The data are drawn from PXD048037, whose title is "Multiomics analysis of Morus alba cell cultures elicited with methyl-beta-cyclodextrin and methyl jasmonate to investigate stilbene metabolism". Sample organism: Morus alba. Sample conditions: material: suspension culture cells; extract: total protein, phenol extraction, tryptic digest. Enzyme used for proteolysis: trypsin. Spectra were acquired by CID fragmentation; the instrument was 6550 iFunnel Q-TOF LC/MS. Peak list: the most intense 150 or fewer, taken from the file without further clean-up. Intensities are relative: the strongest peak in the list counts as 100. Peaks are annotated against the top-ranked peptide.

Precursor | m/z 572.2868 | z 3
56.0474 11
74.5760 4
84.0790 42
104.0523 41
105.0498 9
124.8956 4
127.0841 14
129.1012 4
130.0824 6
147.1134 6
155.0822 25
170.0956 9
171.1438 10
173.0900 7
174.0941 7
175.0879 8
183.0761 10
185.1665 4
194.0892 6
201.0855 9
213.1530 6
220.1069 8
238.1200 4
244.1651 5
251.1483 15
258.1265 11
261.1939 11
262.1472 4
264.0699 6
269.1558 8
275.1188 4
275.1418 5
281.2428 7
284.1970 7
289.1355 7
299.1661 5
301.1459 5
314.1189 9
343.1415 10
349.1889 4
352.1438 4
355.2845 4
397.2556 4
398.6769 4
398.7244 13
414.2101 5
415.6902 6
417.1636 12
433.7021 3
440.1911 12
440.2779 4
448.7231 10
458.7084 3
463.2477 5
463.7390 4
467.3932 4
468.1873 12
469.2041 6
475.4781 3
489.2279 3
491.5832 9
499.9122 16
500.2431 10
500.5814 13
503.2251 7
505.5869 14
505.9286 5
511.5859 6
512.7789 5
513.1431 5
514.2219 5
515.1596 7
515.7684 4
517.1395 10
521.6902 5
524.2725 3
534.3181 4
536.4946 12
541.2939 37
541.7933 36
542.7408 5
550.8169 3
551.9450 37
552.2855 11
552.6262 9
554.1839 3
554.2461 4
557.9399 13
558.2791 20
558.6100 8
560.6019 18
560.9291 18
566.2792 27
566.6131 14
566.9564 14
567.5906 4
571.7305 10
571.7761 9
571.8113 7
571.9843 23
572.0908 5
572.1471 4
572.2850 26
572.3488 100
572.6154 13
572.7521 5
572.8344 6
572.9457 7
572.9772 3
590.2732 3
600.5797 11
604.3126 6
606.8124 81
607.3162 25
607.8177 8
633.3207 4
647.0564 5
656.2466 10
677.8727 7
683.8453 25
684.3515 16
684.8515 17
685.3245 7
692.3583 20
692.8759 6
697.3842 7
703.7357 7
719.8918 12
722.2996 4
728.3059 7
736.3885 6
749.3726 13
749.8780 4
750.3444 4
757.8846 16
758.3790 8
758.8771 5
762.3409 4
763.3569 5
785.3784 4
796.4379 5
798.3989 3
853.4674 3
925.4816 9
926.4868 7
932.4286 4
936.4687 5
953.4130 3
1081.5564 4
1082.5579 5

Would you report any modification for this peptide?
Yes. On the peptide: carbamylation on K4.

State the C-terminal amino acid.
It is lysine (K).

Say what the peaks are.
147.1134: y1
397.2556: y3
534.3181: y4
697.3842: y5
349.1889: y5++
796.4379: y6
398.7244: y6++
925.4816: y7
463.2477: y7++
512.7789: y8++
1081.5564: y9
541.2939: y9++
606.8124: y10++
692.3583: y11++
757.8846: y12++
505.5869: y12+++
201.0855: b2
503.2251: b4
129.1012: y1-H2O
683.8453: y11-NH3++
749.3726: y12-NH3++
183.0761: b2-H2O
314.1189: b3-H2O
173.0900: a2
566.2792: p-H2O+++
572.2850: p+++
84.0790: Imm-K-NH3
104.0523: Imm-M
541.7933: y9++ iso1
566.6131: p-H2O+++ iso1
572.6154: p+++ iso1
572.9457: p+++ iso2
607.3162: y10++ iso1
607.8177: y10++ iso2
684.3515: y11-NH3++ iso1
684.8515: y11-NH3++ iso2
749.8780: y12-NH3++ iso1
926.4868: y7 iso1
1082.5579: y9 iso1

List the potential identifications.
{"EAMK(+43.01)MGVEVYHHLK": "90%"}